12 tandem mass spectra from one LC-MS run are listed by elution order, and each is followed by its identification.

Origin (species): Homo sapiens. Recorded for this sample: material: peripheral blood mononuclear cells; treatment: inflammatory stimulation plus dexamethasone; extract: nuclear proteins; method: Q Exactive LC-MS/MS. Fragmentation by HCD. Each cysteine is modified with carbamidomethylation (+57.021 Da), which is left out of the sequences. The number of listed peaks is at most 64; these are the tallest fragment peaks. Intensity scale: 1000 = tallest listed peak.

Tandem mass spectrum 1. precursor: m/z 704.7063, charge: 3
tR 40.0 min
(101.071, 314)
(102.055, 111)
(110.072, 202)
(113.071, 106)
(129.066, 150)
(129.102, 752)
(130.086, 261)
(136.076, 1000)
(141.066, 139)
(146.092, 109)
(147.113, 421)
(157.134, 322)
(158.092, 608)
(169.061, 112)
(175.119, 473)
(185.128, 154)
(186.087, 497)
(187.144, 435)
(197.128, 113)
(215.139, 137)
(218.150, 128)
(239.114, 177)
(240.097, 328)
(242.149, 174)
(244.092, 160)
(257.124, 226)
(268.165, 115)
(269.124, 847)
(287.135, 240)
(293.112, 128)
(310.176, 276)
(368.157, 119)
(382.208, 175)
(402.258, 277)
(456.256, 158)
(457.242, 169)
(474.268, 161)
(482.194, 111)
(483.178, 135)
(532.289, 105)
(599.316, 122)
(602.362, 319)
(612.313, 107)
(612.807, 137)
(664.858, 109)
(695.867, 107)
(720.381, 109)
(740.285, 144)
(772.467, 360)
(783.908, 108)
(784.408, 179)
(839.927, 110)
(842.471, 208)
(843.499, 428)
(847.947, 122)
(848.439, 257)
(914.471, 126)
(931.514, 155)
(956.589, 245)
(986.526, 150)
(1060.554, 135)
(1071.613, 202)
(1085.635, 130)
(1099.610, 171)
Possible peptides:
#1 NATIQQQDQELAGLKQQAK	confident, 99%
Modified residues: none
Molecular formula: C88H150N28O32
Precursor error: -0.0 ppm
Intensity explained: 62%
Species: Homo sapiens
Fragment assignments: 147.113 (y1 +K), 218.150 (y2 +A), 474.268 (y4 +QQ), 602.362 (y5 +K), 772.467 (y7 +GL), 843.499 (y8 +A), 956.589 (y9 +L), 1085.635 (y10 +E), 664.858 (y12²⁺ +DQ), 186.087 (b2 +NA), 287.135 (b3 +T), 129.102 (y1-H2O), 130.086 (y1-NH3), 456.256 (y4-H2O), 457.242 (y4-NH3), 720.381 (y13-NH3²⁺), 783.908 (y14-H2O²⁺), 847.947 (y15-H2O²⁺), 848.439 (y15-NH3²⁺), 169.061 (b2-NH3), 269.124 (b3-H2O), 382.208 (b4-H2O), 158.092 (a2), 129.066 (internal-AG), 157.134 (internal-LA-CO), 185.128 (internal-LA), 187.144 (internal-TI-CO), 197.128 (internal-TI-H2O), 215.139 (internal-TI), 242.149 (internal-IQ), 244.092 (internal-QD), 257.124 (internal-QQ), 101.071 (imm. Q), 102.055 (imm. E), 784.408 (y14-H2O²⁺ 13C)

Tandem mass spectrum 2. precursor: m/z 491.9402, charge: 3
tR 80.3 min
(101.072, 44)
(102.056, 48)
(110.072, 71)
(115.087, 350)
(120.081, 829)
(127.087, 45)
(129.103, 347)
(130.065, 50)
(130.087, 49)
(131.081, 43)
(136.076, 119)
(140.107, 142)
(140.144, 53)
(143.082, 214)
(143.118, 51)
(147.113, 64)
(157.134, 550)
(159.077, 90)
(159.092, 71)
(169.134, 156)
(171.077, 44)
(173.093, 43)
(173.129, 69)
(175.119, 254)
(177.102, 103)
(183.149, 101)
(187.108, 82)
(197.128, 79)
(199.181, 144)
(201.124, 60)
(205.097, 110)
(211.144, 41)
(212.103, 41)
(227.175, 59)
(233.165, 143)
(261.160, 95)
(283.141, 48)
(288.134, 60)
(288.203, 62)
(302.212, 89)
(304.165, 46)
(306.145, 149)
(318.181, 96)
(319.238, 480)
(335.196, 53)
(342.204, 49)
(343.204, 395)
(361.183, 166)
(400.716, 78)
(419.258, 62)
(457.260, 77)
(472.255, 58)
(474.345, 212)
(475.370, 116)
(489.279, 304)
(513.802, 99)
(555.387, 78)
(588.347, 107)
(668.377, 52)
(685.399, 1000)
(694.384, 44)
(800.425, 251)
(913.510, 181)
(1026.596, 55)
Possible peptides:
#1 AATGFLLDPVKGER	confident, 99%
Modified residues: none
Molecular formula: C66H108N18O20
Precursor error: +0.0 ppm
Intensity explained: 65%
Species: Homo sapiens
Fragment assignments: 175.119 (y1 +R), 304.165 (y2 +E), 361.183 (y3 +G), 489.279 (y4 +K), 588.347 (y5 +V), 685.399 (y6 +P), 343.204 (y6²⁺), 800.425 (y7 +D), 400.716 (y7²⁺), 913.510 (y8 +L), 457.260 (y8²⁺), 1026.596 (y9 +L), 513.802 (y9²⁺), 143.082 (b2 +AA), 472.255 (y4-NH3), 668.377 (y6-NH3), 283.141 (b4-H2O), 115.087 (a2), 131.081 (internal-TG-CO), 159.077 (internal-TG), 169.134 (internal-PV-CO), 173.093 (internal-AT), 177.102 (internal-GF-CO), 197.128 (internal-PV), 199.181 (internal-LL-CO), 205.097 (internal-GF), 227.175 (internal-LL), 233.165 (internal-FL-CO), 261.160 (internal-FL), 288.134 (internal-TGF-H2O), 306.145 (internal-TGF), 318.181 (internal-GFL), 342.204 (internal-LLD), 102.056 (imm. E), 120.081 (imm. F)

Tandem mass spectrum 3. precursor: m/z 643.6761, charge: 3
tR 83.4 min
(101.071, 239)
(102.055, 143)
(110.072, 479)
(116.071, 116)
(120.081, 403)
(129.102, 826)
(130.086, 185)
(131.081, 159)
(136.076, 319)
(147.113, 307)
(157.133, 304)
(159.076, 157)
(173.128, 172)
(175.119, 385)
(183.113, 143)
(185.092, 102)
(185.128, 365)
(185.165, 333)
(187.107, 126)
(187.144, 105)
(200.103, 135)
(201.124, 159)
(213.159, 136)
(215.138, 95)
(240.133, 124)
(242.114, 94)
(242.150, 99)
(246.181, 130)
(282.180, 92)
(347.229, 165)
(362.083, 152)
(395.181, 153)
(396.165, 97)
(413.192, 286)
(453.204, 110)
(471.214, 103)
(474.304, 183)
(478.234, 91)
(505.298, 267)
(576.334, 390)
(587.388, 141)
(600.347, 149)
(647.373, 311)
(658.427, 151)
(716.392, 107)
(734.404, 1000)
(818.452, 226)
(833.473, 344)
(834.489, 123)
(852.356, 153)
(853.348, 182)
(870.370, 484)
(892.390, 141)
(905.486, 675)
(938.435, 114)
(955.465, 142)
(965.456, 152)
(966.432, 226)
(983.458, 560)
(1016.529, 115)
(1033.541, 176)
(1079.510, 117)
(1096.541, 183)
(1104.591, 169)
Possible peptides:
#1 QFHPTSDGILVSAAGTTVK	confident, 99%
Modified residues: none
Molecular formula: C85H137N23O28
Precursor error: +3.2 ppm
Intensity explained: 65%
Species: Homo sapiens
Fragment assignments: 147.113 (y1 +K), 246.181 (y2 +V), 347.229 (y3 +T), 505.298 (y5 +GT), 576.334 (y6 +A), 647.373 (y7 +A), 734.404 (y8 +S), 833.473 (y9 +V), 413.192 (b3 +QFH), 870.370 (b8), 983.458 (b9 +I), 1096.541 (b10 +L), 129.102 (y1-H2O), 130.086 (y1-NH3), 716.392 (y8-H2O), 395.181 (b3-H2O), 396.165 (b3-NH3), 852.356 (b8-H2O), 853.348 (b8-NH3), 965.456 (b9-H2O), 966.432 (b9-NH3), 1079.510 (b10-NH3), 101.071 (a1), 955.465 (a9), 131.081 (internal-SA-CO), 159.076 (internal-SA), 173.128 (internal-TV-CO), 183.113 (internal-TV-H2O), 185.165 (internal-LV-CO), 187.107 (internal-VS), 200.103 (internal-AAG), 201.124 (internal-TV), 213.159 (internal-LV), 110.072 (imm. H), 120.081 (imm. F)

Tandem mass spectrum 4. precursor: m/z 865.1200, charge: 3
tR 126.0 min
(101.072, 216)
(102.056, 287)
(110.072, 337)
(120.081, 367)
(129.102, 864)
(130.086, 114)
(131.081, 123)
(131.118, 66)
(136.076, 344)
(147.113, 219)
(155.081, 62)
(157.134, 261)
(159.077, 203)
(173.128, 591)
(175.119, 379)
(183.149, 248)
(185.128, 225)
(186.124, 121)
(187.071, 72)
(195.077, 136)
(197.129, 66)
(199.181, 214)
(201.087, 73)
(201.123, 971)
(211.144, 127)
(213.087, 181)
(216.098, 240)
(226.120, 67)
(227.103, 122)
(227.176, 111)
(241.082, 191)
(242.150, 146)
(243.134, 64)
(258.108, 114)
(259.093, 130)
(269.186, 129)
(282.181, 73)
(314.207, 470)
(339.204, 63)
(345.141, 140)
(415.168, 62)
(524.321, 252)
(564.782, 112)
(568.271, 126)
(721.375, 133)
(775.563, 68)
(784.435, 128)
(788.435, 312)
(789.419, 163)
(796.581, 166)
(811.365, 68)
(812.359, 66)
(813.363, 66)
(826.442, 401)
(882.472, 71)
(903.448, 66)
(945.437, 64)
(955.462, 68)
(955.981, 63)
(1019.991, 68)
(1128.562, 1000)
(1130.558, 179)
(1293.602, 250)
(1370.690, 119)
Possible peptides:
#1 SLLLQEEEPLAGGKPGADGGSLEAVR	fairly confident, 90%
Modified residues: none
Molecular formula: C111H185N31O40
Precursor error: -0.5 ppm
Intensity explained: 44%
Species: Homo sapiens
Fragment assignments: 175.119 (y1 +R), 788.435 (y8), 903.448 (y9 +D), 1128.562 (y12 +PGA), 564.782 (y12²⁺), 1370.690 (y15 +GGK), 721.375 (y16²⁺ +A), 826.442 (y18²⁺ +PL), 1019.991 (y21²⁺ +EEE), 201.123 (b2 +SL), 314.207 (b3 +L), 173.128 (a2), 226.120 (internal-PGA), 242.150 (internal-LAG), 282.181 (internal-PLA), 339.204 (internal-PLAG), 524.321 (internal-PLAGGK), 101.072 (imm. Q), 102.056 (imm. E)

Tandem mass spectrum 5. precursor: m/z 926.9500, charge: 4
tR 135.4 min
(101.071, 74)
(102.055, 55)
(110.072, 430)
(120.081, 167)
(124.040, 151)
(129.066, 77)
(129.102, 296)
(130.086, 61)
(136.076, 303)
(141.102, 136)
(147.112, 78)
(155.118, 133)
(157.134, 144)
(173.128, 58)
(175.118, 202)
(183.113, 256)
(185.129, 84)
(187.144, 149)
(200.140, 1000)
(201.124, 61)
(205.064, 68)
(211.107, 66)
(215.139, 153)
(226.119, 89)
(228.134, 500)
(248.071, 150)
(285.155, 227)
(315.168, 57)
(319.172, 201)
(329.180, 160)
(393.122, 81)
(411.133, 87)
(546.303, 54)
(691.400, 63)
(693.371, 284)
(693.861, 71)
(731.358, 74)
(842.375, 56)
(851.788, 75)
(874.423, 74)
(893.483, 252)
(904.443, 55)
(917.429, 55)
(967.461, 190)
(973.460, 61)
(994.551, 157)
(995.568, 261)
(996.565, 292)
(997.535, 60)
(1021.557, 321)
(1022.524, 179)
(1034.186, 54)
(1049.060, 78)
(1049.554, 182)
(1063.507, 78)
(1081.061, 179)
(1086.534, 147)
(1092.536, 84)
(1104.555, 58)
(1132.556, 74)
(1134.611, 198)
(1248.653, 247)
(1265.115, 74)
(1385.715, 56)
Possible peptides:
#1 NLGM[Oxidation]SSSLNQQGAHSALSSASTSSHNLQSIFNIGSR	fairly confident, 90%
Modified residues: oxidation on M4
Molecular formula: C151H246N50O57S
Precursor error: +2.7 ppm
Intensity explained: 55%
Species: Homo sapiens
Fragment assignments: 175.118 (y1 +R), 319.172 (y3 +GS), 546.303 (y5 +NI), 693.371 (y6 +F), 893.483 (y8 +SI), 1021.557 (y9 +Q), 1134.611 (y10 +L), 1248.653 (y11 +N), 1385.715 (y12 +H), 874.423 (y16²⁺), 1132.556 (y22²⁺), 1265.115 (y25²⁺ +GAH), 228.134 (b2 +NL), 285.155 (b3 +G), 211.107 (b2-NH3), 200.140 (a2), 129.066 (internal-GA), 157.134 (internal-AL-CO), 173.128 (internal-SL-CO), 183.113 (internal-SL-H2O), 185.129 (internal-AL), 201.124 (internal-SL), 205.064 (internal-GM[Oxidation]), 315.168 (internal-SLN), 329.180 (internal-LQS), 101.071 (imm. Q), 110.072 (imm. H), 120.081 (imm. F)

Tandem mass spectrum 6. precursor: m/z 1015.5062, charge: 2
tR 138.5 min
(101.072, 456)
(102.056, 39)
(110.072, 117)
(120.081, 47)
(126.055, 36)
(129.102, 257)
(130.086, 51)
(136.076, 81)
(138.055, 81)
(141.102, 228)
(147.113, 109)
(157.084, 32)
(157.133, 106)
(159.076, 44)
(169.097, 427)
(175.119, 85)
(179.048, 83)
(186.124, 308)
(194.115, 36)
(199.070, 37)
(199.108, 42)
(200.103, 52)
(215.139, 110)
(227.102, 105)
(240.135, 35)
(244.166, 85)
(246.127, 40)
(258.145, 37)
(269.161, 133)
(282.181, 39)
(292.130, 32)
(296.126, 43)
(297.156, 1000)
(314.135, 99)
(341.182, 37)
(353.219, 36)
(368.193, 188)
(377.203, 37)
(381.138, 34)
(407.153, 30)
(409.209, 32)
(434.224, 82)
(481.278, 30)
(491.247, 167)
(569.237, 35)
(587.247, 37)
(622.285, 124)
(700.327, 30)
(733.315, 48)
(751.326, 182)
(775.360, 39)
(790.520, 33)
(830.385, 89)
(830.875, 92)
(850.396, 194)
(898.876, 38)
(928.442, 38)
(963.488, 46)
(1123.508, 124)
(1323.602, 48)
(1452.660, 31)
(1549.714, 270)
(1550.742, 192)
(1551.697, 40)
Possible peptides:
#1 ALPAQPESLCIVEMGGTEK	fairly confident, 90%
Modified residues: only the fixed ones
Molecular formula: C86H144N22O30S2
Precursor error: +5.8 ppm
Intensity explained: 56%
Species: Homo sapiens
Fragment assignments: 147.113 (y1 +K), 377.203 (y3 +TE), 434.224 (y4 +G), 491.247 (y5 +G), 622.285 (y6 +M), 751.326 (y7 +E), 850.396 (y8 +V), 963.488 (y9 +I), 1123.508 (y10 +C), 1452.660 (y13 +ESL), 1549.714 (y14 +P), 775.360 (y14²⁺), 282.181 (b3 +ALP), 353.219 (b4 +A), 481.278 (b5 +Q), 129.102 (y1-H2O), 130.086 (y1-NH3), 258.145 (y2-H2O), 733.315 (y7-H2O), 830.385 (y15-H2O²⁺), 830.875 (y15-NH3²⁺), 157.133 (a2), 296.126 (internal-PES-H2O), 297.156 (internal-PAQ), 314.135 (internal-PES), 587.247 (internal-PESLC), 700.327 (internal-PESLCI), 101.072 (imm. Q), 102.056 (imm. E)

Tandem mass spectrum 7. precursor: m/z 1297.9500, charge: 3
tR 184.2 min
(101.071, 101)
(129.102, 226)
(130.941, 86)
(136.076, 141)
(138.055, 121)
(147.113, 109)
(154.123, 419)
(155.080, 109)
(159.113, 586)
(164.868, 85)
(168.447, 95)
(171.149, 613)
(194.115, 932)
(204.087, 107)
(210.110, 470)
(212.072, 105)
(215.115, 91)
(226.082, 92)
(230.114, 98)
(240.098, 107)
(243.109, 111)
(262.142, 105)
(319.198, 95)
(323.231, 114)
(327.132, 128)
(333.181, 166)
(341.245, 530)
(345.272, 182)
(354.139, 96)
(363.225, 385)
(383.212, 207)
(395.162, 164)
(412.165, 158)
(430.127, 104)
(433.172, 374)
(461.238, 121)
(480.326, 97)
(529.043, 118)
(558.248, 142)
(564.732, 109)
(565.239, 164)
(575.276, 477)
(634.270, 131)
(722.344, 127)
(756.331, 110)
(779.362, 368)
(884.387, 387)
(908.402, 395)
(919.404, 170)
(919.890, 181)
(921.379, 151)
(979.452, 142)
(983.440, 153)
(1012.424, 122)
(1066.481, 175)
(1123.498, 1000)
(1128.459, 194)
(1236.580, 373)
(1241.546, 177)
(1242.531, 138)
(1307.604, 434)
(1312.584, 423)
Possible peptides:
#1 SVPGYDASGHVEDLAAEQNTQITSIAIGSAEGFNQADK selected as M+1	fairly confident, 85%
#2 another sequence or form	doubtful, 15%
Modified residues: none
Molecular formula: C165H256N46O63
Intensity explained: 39%
Species: Homo sapiens
Fragment assignments: 147.113 (y1 +K), 262.142 (y2 +D), 333.181 (y3 +A), 461.238 (y4 +Q), 575.276 (y5 +N), 722.344 (y6 +F), 779.362 (y7 +G), 908.402 (y8 +E), 979.452 (y9 +A), 1066.481 (y10 +S), 1123.498 (y11 +G), 1236.580 (y12 +I), 1307.604 (y13 +A), 129.102 (y1-H2O), 558.248 (y5-NH3), 159.113 (a2), 433.172 (internal-PGYD), 101.071 (imm. Q), 136.076 (imm. Y)

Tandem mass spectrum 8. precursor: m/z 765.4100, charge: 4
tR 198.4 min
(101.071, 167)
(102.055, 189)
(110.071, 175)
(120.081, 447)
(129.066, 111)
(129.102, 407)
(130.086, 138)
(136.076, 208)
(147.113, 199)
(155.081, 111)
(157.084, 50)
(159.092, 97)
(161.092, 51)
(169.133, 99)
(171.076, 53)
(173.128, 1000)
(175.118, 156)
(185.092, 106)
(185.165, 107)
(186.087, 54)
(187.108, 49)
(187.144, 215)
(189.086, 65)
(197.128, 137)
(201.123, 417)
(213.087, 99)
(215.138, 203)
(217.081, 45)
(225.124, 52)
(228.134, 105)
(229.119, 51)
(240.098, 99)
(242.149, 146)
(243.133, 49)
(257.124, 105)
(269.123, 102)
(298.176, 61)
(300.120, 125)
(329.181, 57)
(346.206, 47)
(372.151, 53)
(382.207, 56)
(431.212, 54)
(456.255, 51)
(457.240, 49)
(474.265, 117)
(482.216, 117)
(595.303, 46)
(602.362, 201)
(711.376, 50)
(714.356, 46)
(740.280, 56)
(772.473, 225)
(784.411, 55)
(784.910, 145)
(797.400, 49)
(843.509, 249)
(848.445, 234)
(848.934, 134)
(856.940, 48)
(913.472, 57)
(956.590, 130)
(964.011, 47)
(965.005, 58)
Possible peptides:
#1 SLTSELTTLNATIQQQDQELAGLKQQAK selected as M+1	fairly confident, 90%
Modified residues: none
Molecular formula: C129H221N37O48
Intensity explained: 53%
Species: Homo sapiens
Fragment assignments: 147.113 (y1 +K), 346.206 (y3 +QA), 474.265 (y4 +Q), 602.362 (y5 +K), 772.473 (y7 +GL), 843.509 (y8 +A), 956.590 (y9 +L), 856.940 (y15²⁺), 964.011 (y17²⁺ +TI), 201.123 (b2 +SL), 129.102 (y1-H2O), 130.086 (y1-NH3), 329.181 (y3-NH3), 456.255 (y4-H2O), 457.240 (y4-NH3), 784.411 (y14-NH3²⁺), 848.445 (y15-NH3²⁺), 714.356 (b7-H2O), 173.128 (a2), 242.149 (internal-LAG), 372.151 (internal-QQD), 431.212 (internal-LTSE), 101.071 (imm. Q), 102.055 (imm. E), 784.910 (y14-NH3²⁺ 13C)

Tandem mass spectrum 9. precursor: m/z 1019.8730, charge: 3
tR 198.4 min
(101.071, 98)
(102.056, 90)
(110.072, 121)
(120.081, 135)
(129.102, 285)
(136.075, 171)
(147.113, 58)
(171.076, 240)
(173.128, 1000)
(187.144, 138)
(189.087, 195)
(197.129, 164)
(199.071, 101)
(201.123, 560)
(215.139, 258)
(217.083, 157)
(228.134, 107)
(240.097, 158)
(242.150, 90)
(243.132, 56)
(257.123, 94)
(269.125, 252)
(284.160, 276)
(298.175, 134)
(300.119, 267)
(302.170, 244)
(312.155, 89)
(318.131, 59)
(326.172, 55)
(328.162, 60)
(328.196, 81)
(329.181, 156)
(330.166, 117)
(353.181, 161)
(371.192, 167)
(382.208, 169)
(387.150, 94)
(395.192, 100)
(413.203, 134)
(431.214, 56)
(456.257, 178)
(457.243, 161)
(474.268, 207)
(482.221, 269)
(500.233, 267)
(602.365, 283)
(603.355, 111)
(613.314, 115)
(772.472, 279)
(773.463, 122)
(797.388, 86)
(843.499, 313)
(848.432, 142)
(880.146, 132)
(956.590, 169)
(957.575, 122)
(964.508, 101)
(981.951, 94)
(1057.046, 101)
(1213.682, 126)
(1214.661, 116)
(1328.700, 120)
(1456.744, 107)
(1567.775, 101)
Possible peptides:
#1 SLTSELTTLNATIQQQDQELAGLKQQAK	fairly confident, 90%
Modified residues: none
Molecular formula: C129H221N37O48
Precursor error: -0.6 ppm
Intensity explained: 72%
Species: Homo sapiens
Fragment assignments: 147.113 (y1 +K), 474.268 (y4 +QQA), 602.365 (y5 +K), 772.472 (y7 +GL), 843.499 (y8 +A), 956.590 (y9 +L), 1213.682 (y11 +QE), 1328.700 (y12 +D), 201.123 (b2 +SL), 302.170 (b3 +T), 129.102 (y1-H2O), 328.196 (y3-H2O), 329.181 (y3-NH3), 456.257 (y4-H2O), 457.243 (y4-NH3), 848.432 (y15-NH3²⁺), 284.160 (b3-H2O), 371.192 (b4-H2O), 500.233 (b5-H2O), 613.314 (b6-H2O), 1456.744 (b14-NH3), 173.128 (a2), 171.076 (internal-TS-H2O), 187.144 (internal-LT-CO), 189.087 (internal-TS), 197.129 (internal-LT-H2O), 199.071 (internal-SE-H2O), 215.139 (internal-LT), 217.083 (internal-SE), 228.134 (internal-LN), 242.150 (internal-IQ), 243.132 (internal-EL), 257.123 (internal-QQ), 300.119 (internal-TSE-H2O), 312.155 (internal-SEL-H2O), 318.131 (internal-TSE), 328.162 (internal-QQA), 330.166 (internal-SEL), 431.214 (internal-LTSE), 101.071 (imm. Q), 102.056 (imm. E)

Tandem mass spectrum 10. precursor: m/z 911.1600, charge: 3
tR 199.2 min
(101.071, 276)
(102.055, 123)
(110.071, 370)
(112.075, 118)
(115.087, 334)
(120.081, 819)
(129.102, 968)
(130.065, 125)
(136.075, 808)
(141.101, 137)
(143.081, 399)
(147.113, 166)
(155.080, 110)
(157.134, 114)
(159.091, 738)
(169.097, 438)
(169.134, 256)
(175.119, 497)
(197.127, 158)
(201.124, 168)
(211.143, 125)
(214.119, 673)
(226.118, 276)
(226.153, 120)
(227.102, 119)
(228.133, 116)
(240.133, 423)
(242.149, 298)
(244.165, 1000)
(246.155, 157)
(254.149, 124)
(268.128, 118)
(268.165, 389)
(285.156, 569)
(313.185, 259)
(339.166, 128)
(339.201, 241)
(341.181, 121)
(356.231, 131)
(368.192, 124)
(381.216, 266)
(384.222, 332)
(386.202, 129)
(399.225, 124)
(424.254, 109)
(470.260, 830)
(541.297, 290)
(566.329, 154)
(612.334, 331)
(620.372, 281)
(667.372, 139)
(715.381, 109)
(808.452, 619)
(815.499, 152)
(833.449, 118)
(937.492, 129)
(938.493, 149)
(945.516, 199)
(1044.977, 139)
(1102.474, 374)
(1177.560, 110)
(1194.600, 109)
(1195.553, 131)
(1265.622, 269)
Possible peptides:
#1 AAAAVTPAAIAAATTTLAQEEPVAAPEPK	fairly confident, 90%
Modified residues: none
Molecular formula: C120H199N31O41
Precursor error: +5.2 ppm
Intensity explained: 54%
Species: Homo sapiens
Fragment assignments: 147.113 (y1 +K), 244.165 (y2 +P), 470.260 (y4 +PE), 541.297 (y5 +A), 612.334 (y6 +A), 808.452 (y8 +PV), 937.492 (y9 +E), 1194.600 (y11 +QE), 1265.622 (y12 +A), 143.081 (b2 +AA), 214.119 (b3 +A), 285.156 (b4 +A), 384.222 (b5 +V), 129.102 (y1-H2O), 226.153 (y2-H2O), 1177.560 (y11-NH3), 115.087 (a2), 356.231 (a5), 240.133 (internal-PAA), 242.149 (internal-AAV), 268.165 (internal-PVA), 313.185 (internal-LAQ), 339.201 (internal-PVAA), 341.181 (internal-TPAA), 424.254 (internal-PAAIA), 101.071 (imm. Q), 102.055 (imm. E), 938.493 (y9 13C)

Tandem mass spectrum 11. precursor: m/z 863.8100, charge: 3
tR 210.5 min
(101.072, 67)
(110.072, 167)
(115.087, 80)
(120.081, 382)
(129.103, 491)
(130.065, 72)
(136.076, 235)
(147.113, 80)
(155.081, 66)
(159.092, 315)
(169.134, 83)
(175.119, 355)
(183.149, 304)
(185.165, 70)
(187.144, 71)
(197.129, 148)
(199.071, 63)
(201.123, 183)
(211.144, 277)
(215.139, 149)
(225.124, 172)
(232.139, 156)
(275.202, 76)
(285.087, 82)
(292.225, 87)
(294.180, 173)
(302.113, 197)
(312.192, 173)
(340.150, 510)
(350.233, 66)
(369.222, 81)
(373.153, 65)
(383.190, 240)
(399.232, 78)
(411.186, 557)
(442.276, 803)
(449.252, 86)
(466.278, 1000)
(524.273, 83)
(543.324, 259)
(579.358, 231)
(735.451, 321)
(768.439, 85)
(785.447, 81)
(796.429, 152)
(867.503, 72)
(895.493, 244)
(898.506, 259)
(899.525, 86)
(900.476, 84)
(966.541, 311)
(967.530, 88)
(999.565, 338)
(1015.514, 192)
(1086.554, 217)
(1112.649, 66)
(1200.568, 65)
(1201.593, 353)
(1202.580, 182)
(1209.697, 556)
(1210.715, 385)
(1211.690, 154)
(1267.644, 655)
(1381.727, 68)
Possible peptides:
#1 ELRPGSGVVAWDIPITYGVLPPPR	confident, 99%
Modified residues: none
Molecular formula: C121H189N31O32
Precursor error: -1.3 ppm
Intensity explained: 51%
Species: Homo sapiens
Fragment assignments: 175.119 (y1 +R), 369.222 (y3 +PP), 466.278 (y4 +P), 579.358 (y5 +L), 735.451 (y7 +GV), 898.506 (y8 +Y), 999.565 (y9 +T), 1112.649 (y10 +I), 1209.697 (y11 +P), 399.232 (b3 +ELR), 796.429 (b8), 895.493 (b9 +V), 966.541 (b10 +A), 1267.644 (b12 +WD), 449.252 (y4-NH3), 225.124 (b2-H2O), 215.139 (a2), 768.439 (a8), 867.503 (a9), 155.081 (internal-PG), 183.149 (internal-IP-CO), 211.144 (internal-IP), 294.180 (internal-PIT-H2O), 302.113 (internal-WD), 312.192 (internal-PIT), 373.153 (internal-AWD), 136.076 (imm. Y), 159.092 (imm. W)

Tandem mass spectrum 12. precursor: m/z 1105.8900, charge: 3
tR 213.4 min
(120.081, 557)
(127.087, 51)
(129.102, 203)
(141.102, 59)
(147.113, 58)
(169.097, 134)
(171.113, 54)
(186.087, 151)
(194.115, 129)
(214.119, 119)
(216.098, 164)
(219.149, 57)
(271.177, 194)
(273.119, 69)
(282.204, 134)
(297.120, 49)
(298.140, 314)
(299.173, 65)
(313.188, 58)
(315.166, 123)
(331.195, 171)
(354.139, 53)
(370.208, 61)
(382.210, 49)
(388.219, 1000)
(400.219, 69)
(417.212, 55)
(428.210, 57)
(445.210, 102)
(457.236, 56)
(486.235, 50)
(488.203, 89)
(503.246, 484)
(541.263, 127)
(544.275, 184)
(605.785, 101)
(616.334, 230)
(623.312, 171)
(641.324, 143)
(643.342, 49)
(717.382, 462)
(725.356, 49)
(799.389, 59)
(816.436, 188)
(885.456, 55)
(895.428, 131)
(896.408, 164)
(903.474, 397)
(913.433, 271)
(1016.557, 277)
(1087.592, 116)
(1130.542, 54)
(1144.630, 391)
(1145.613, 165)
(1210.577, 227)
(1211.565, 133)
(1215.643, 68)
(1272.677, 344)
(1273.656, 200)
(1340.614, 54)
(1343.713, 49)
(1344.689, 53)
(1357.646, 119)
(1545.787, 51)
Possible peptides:
#1 GAGLEGGVTGNPAEFVVNTSNAGAGALSVTIDGPSK selected as M+1	fairly confident, 85%
#2 another sequence or form	doubtful, 15%
Modified residues: none
Molecular formula: C141H228N40O52
Intensity explained: 83%
Species: Homo sapiens
Fragment assignments: 147.113 (y1 +K), 331.195 (y3 +PS), 388.219 (y4 +G), 503.246 (y5 +D), 616.334 (y6 +I), 717.382 (y7 +T), 816.436 (y8 +V), 903.474 (y9 +S), 1016.557 (y10 +L), 1087.592 (y11 +A), 1144.630 (y12 +G), 1215.643 (y13 +A), 1272.677 (y14 +G), 1343.713 (y15 +A), 186.087 (b3 +GAG), 299.173 (b4 +L), 428.210 (b5 +E), 641.324 (b8 +GGV), 799.389 (b10 +TG), 913.433 (b11 +N), 1210.577 (b14 +PAE), 1357.646 (b15 +F), 129.102 (y1-H2O), 313.188 (y3-H2O), 370.208 (y4-H2O), 400.219 (y8-NH3²⁺), 885.456 (y9-H2O), 623.312 (b8-H2O), 895.428 (b11-H2O), 896.408 (b11-NH3), 1340.614 (b15-NH3), 271.177 (a4), 141.102 (internal-PA-CO), 169.097 (internal-PA), 171.113 (internal-GL), 214.119 (internal-VN), 216.098 (internal-NT), 273.119 (internal-TGN), 298.140 (internal-PAE), 315.166 (internal-VNT), 445.210 (internal-PAEF), 544.275 (internal-PAEFV), 643.342 (internal-PAEFVV), 120.081 (imm. F)